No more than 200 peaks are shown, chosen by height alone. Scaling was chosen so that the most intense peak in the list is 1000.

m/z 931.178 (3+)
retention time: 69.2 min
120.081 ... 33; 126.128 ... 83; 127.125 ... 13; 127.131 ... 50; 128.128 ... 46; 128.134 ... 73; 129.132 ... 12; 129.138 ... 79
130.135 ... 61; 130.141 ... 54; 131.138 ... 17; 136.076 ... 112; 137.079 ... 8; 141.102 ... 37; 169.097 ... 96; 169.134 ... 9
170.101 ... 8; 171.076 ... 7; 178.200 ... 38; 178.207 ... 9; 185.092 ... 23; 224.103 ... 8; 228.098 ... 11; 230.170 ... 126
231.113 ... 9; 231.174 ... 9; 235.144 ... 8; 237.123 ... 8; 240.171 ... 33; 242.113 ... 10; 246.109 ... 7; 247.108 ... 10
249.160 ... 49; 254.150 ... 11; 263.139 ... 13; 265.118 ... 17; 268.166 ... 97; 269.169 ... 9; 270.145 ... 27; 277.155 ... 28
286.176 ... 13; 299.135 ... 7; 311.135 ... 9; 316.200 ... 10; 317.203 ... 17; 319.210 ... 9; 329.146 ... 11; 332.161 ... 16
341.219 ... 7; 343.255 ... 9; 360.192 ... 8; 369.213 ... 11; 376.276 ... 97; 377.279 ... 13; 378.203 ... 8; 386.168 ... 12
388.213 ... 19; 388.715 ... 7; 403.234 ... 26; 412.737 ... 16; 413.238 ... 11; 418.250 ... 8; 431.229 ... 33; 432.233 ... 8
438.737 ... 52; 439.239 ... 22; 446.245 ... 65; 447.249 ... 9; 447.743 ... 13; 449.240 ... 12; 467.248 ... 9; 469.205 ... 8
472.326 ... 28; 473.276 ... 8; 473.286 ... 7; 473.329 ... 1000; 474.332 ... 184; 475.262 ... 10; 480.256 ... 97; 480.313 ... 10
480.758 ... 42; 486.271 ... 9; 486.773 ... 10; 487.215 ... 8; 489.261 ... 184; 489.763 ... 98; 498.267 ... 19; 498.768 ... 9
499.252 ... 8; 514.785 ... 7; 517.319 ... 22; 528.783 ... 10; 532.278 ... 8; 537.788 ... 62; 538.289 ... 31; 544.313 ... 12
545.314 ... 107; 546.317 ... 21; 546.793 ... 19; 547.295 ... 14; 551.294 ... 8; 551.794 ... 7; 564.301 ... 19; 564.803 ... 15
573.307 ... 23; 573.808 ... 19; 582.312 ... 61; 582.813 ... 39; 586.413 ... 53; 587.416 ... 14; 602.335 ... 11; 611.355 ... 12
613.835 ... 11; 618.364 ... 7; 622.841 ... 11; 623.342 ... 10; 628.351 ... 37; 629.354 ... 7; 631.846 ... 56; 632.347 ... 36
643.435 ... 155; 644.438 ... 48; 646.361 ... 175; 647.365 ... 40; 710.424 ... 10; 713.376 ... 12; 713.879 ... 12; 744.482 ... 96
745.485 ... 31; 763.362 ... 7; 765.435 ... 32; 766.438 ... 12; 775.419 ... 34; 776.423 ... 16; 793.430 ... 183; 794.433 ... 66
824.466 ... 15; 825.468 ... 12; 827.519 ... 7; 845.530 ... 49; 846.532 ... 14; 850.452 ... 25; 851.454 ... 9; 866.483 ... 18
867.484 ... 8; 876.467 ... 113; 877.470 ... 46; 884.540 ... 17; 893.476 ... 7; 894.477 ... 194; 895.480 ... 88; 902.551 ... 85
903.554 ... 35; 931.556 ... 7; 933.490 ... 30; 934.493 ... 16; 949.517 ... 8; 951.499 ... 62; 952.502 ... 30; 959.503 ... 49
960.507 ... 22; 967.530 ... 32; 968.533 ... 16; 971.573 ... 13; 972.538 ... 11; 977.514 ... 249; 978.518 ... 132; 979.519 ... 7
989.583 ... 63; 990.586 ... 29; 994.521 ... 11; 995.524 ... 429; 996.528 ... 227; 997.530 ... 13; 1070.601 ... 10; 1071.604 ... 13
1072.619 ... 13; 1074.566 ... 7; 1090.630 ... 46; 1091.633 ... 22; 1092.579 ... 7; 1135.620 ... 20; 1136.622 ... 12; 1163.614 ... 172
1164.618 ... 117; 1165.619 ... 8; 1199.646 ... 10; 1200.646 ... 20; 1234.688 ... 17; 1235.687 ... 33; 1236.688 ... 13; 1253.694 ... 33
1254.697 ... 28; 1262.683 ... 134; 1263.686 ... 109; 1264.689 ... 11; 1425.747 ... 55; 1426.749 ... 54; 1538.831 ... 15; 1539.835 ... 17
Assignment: [TMT6plex]-SEVTFTTPAVYIYTSGTTGLPK[TMT6plex]
Certainty: high, 99%
Elemental formula: C123[13C]8H205N25[15N]2O39 | Calculated monoisotopic mass: 2790.5097 Da | Share of listed intensity explained: 78% | Organism: Mus musculus | Stretches of unproven order: none
Identified fragments:
| m/z | ion |
|---|---|
| 120.081 | immonium F |
| 126.128 | tag reporter |
| 127.125 | tag reporter |
| 127.131 | tag reporter |
| 128.128 | tag reporter |
| 128.134 | tag reporter |
| 129.132 | tag reporter |
| 129.138 | tag reporter |
| 130.135 | tag reporter |
| 130.141 | tag reporter |
| 131.138 | tag reporter |
| 136.076 | immonium Y |
| 137.079 | immonium Y+i |
| 141.102 | internal-PA-CO |
| 169.097 | internal-PA |
| 170.101 | internal-PA+i |
| 228.098 | internal-TSG-H2O |
| 230.170 | intact tag |
| 231.174 | intact tag+i |
| 235.144 | internal-VY-CO |
| 237.123 | internal-YT-CO |
| 246.109 | internal-TSG |
| 247.108 | internal-YT-H2O |
| 249.160 | internal-YI-CO |
| 263.139 | internal-VY |
| 265.118 | internal-YT |
| 268.166 | internal-PAV |
| 269.169 | internal-PAV+i |
| 270.145 | internal-TPA |
| 277.155 | internal-YI |
| 317.203 | b1 |
| 360.192 | internal-IYT-H2O |
| 369.213 | internal-TPAV |
| 376.276 | y1 |
| 377.279 | y1+i |
| 378.203 | internal-IYT |
| 418.250 | a2 |
| 431.229 | internal-PAVY |
| 432.233 | internal-PAVY+i |
| 446.245 | b2 |
| 447.249 | b2+i |
| 449.240 | internal-VTFT |
| 473.329 | y2 |
| 474.332 | y2+i |
| 517.319 | a3 |
| 544.313 | internal-PAVYI |
| 545.314 | b3 |
| 546.317 | b3+i |
| 586.413 | y3 |
| 587.416 | y3+i |
| 618.364 | a4 |
| 628.351 | b4-H2O |
| 629.354 | b4-H2O+i |
| 643.435 | y4 |
| 644.438 | y4+i |
| 646.361 | b4 |
| 647.365 | b4+i |
| 744.482 | y5 |
| 745.485 | y5+i |
| 765.435 | a5 |
| 766.438 | a5+i |
| 775.419 | b5-H2O |
| 776.423 | b5-H2O+i |
| 793.430 | b5 |
| 794.433 | b5+i |
| 827.519 | y6-H2O |
| 845.530 | y6 |
| 846.532 | y6+i |
| 866.483 | a6 |
| 867.484 | a6+i |
| 876.467 | b6-H2O |
| 877.470 | b6-H2O+i |
| 884.540 | y7-H2O |
| 894.477 | b6 |
| 895.480 | b6+i |
| 902.551 | y7 |
| 903.554 | y7+i |
| 967.530 | a7 |
| 968.533 | a7+i |
| 971.573 | y8-H2O |
| 977.514 | b7-H2O |
| 978.518 | b7-H2O+i |
| 979.519 | b7-H2O+2i |
| 989.583 | y8 |
| 990.586 | y8+i |
| 995.524 | b7 |
| 996.528 | b7+i |
| 997.530 | b7+2i |
| 1072.619 | y9-H2O |
| 1074.566 | b8-H2O |
| 1090.630 | y9 |
| 1091.633 | y9+i |
| 1092.579 | b8 |
| 1135.620 | a9 |
| 1136.622 | a9+i |
| 1163.614 | b9 |
| 1164.618 | b9+i |
| 1165.619 | b9+2i |
| 1234.688 | a10 |
| 1235.687 | y10-H2O |
| 1236.688 | y10-H2O+i |
| 1253.694 | y10 |
| 1254.697 | y10+i |
| 1262.683 | b10 |
| 1263.686 | b10+i |
| 1264.689 | b10+2i |
| 1425.747 | b11 |
| 1426.749 | b11+i |
| 1538.831 | b12 |
| 1539.835 | b12+i |

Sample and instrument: Taxonomy: Mus musculus. The peptides come from proteins digested with trypsin. Fragmentation by HCD; spectra measured on Orbitrap Fusion Lumos.